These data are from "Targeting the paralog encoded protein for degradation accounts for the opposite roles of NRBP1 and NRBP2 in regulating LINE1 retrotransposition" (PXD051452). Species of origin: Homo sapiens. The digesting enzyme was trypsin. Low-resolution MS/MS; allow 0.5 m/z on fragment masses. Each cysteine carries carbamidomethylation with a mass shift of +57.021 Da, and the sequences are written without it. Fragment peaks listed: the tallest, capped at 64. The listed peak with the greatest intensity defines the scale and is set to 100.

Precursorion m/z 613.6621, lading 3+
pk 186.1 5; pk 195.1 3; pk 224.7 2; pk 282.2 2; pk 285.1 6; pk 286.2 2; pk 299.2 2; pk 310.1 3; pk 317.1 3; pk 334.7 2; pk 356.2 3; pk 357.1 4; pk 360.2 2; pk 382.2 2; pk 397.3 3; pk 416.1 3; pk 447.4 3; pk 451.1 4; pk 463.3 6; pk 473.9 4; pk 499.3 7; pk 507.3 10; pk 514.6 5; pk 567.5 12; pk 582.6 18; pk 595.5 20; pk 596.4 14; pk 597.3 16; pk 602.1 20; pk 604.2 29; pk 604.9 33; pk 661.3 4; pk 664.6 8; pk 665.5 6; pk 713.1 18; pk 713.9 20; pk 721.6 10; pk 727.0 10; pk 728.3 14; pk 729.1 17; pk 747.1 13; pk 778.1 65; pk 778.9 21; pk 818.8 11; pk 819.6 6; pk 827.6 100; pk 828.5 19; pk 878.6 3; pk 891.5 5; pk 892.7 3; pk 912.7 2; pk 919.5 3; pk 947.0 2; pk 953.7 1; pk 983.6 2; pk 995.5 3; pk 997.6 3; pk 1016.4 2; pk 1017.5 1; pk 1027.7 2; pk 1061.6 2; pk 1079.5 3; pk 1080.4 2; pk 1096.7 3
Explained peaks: y16 2+ 827.6; b6 597.3; b16 2+ or y16-H2O 2+ 818.8; y17 2+ 891.5; b4 397.3; y10 1027.7
Proposed peptide: GKPNVTSKVSENLGSHGK
P(correct): 0.99
Close rivals: none
Modifications: none | Calculated mass: 1837.9646 Da | Error: -0.1 ppm | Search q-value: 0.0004 | Protein: A-kinase anchor protein 6 (AKAP6, Q13023) | Protein's organism: Homo sapiens | Neutral mass: 1837.964 Da | Stretches of unproven order: P3-N4, V5-T6, S7-K8, V9-K18